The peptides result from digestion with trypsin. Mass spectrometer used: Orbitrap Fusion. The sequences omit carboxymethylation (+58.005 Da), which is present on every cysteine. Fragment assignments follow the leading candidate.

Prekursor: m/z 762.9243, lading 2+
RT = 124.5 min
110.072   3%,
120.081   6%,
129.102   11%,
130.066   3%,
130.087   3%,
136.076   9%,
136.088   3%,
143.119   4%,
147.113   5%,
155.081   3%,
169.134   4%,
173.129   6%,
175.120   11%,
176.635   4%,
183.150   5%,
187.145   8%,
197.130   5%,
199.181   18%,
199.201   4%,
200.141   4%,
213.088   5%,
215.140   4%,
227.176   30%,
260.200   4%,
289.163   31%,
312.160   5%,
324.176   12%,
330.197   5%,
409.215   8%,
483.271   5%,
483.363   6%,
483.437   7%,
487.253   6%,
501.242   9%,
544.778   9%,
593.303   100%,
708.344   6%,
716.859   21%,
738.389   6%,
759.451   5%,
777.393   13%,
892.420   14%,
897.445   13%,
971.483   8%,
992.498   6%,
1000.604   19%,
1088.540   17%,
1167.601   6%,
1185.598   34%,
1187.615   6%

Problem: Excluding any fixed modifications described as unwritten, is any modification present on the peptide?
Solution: No modification to report.

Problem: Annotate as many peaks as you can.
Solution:
- 175.120: y1+ +R
- 289.163: y2+ +N
- 501.242: y4+ +PD
- 777.393: y6+ +YL
- 892.420: y7+ +D
- 1088.540: y9+ +PV
- 544.778: y9++
- 1185.598: y10+ +P
- 593.303: y10++
- 227.176: b2+ +LI
- 199.181: a2+
- 169.134: int. PV-CO
- 197.130: int. PV
- 213.088: int. PD
- 136.076: imm Y

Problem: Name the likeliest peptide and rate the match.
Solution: LIIPPVDYLPDNR (secure)

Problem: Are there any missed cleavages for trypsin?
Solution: None present.